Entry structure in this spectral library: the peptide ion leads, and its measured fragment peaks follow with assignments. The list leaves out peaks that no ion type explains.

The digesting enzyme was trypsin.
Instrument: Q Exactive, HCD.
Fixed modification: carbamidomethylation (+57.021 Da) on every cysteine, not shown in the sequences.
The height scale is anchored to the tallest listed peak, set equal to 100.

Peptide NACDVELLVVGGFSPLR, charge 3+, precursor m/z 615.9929
175.119 15 y1
201.123 8 internal-VE-CO
229.118 7 internal-VE
472.289 10 y4
619.358 8 y5
676.381 29 y6
689.256 12 b6
733.399 100 y7
785.311 8 b7-NH3
802.340 23 b7
832.469 47 y8
898.403 12 b8-NH3
915.424 19 b8
931.537 10 y9
1014.494 6 b9
Confidence: 99%

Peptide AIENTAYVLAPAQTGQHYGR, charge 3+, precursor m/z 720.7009
157.134 53 a2
169.097 6 internal-AP
185.129 29 b2
213.160 6 internal-VL
216.098 11 internal-NT
232.141 7 y2
235.108 5 internal-AY
235.144 6 internal-YV-CO
244.093 6 internal-EN
263.139 10 internal-YV
297.155 6 internal-PAQ
314.171 6 b3
327.130 10 internal-ENT-H2O
334.176 10 internal-AYV
345.140 7 internal-ENT
376.223 10 internal-YVL
395.204 7 y3
447.262 8 internal-AYVL
529.261 8 b5
532.260 8 y4
549.264 9 y10-NH3²⁺
557.774 78 y10²⁺
582.289 5 b6-H2O
593.292 36 y11²⁺
649.834 22 y12²⁺
699.369 15 y13²⁺
717.343 13 y6
780.900 15 y14²⁺
816.420 8 y15²⁺
818.390 17 y7
845.404 7 b8-NH3
946.448 10 y8
1017.483 6 y9
1114.539 100 y10
1185.577 29 y11
1298.661 18 y12
1397.731 6 y13
Confidence: 99%

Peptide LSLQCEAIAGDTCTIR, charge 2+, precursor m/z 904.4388
175.119 19 y1
201.123 12 b2
242.150 14 internal-LQ
288.203 15 y2
296.197 13 b3-H2O
329.182 6 internal-SLQ
361.117 10 internal-CEA
442.268 8 b4
650.330 23 y5
738.831 9 y13-H2O²⁺
765.355 7 y6
784.364 8 b7-H2O
802.375 12 b7
822.377 65 y7
893.415 100 y8
1006.498 40 y9
1077.537 38 y10
1206.577 23 y11
1366.610 38 y12
1477.638 6 y13-NH3
1494.672 6 y13
Confidence: 99%